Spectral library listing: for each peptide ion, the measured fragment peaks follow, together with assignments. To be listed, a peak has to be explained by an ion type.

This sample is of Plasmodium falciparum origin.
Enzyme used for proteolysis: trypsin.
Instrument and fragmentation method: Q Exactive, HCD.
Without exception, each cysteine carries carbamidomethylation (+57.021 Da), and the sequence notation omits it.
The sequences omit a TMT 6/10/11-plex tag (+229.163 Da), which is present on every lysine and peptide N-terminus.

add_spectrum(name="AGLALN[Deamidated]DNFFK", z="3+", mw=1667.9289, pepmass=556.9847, Mz=[120.081,157.134,185.129,201.124,203.066,229.118,230.077,230.170,231.061,273.212,300.156,301.207,330.234,344.145,345.104,358.229,359.249,376.276,443.318,471.313,514.356,523.344,542.350,627.440,655.434,670.413,767.430,770.462,885.488,999.532], RelativeIntensity=[100.00,5.19,3.16,2.52,4.24,7.53,4.98,41.48,5.94,4.80,2.02,10.13,2.16,2.37,1.97,26.88,2.14,75.78,24.73,63.92,11.52,57.86,85.50,3.88,12.15,7.67,2.01,11.75,14.84,5.90], ann=["immonium F","LA-CO internal","LA internal","LN[Deamidated]-CO internal","N[Deamidated]D-CO internal","LN[Deamidated] internal","DN internal","cleaved tag","N[Deamidated]D internal","a1","ALN[Deamidated] internal","b1","a2","LN[Deamidated]D internal","N[Deamidated]DN internal","b2","y1-NH3","y1","a3","b3","a4","y2","b4","a5","b5","y3","y4-NH3","b6","b7","b8"])
Probability: 0.99

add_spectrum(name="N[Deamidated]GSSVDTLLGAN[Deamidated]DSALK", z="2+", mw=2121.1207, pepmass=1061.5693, Mz=[230.170,345.197,376.276,402.219,461.256,489.251,489.360,548.288,558.272,560.397,576.283,629.418,647.357,647.429,657.341,675.351,744.446,762.456,772.368,790.378,859.473,860.456,863.431,873.416,877.483,891.426,948.520,976.515,986.500,1004.510,1005.545,1089.599,1117.594,1118.628,1174.616,1231.708,1245.653,1332.758,1360.679,1475.705,1777.941], RelativeIntensity=[69.43,100.00,40.38,4.45,2.97,4.74,15.84,5.01,3.73,6.77,10.81,1.17,7.66,35.62,1.83,6.75,1.48,26.95,2.68,31.93,1.54,1.62,2.58,6.16,15.95,13.75,4.13,5.45,3.82,10.85,10.52,1.85,6.76,6.00,4.77,1.85,2.76,3.74,2.43,1.48,2.24], ann=["cleaved tag","b1","y1","b2","a3","b3","y2","a4","b4-H2O","y3","b4","y4-H2O","a5","y4","b5-H2O","b5","y5-H2O","y5","b6-H2O","b6","y6-H2O","y6-NH3","a7","b7-H2O","y6","b7","y7","a8","b8-H2O","b8","y8","a9","b9","y9","b10","y10","b11","y11","b12","b13","y16"])
Probability: 0.99

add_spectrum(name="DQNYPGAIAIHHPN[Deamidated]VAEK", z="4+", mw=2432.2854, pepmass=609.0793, Mz=[110.072,136.076,155.082,157.134,185.129,213.087,226.119,230.170,235.119,242.150,247.130,251.150,275.125,313.187,322.187,339.203,345.197,376.276,388.209,410.240,444.256,445.261,459.246,473.256,505.319,523.324,559.304,576.356,587.299,675.424,722.367,750.362,790.451,869.494,887.504,904.436,975.474], RelativeIntensity=[33.08,100.00,13.00,3.08,2.64,5.26,15.71,22.46,6.45,3.07,6.29,3.67,13.37,4.83,10.83,5.07,16.15,17.79,3.08,12.02,4.92,6.83,3.31,32.74,8.88,3.43,22.22,18.23,76.17,22.56,15.76,14.89,14.12,4.46,32.98,3.70,2.82], ann=["immonium H","immonium Y","PG internal","AI-CO internal","AI internal","PN[Deamidated] internal","PGA internal","cleaved tag","HP internal","GAI internal","HH-CO internal","IH internal","HH internal","GAIA internal","AIH internal","PGAI internal","b1","y1","IHH internal","PGAIA internal","y6++","a2","AIHH internal","b2","y2","PGAIAI internal","a3","y3","b3","y4","a4","b4","y5","y6-H2O","y6","b6","b7"])
Probability: 0.99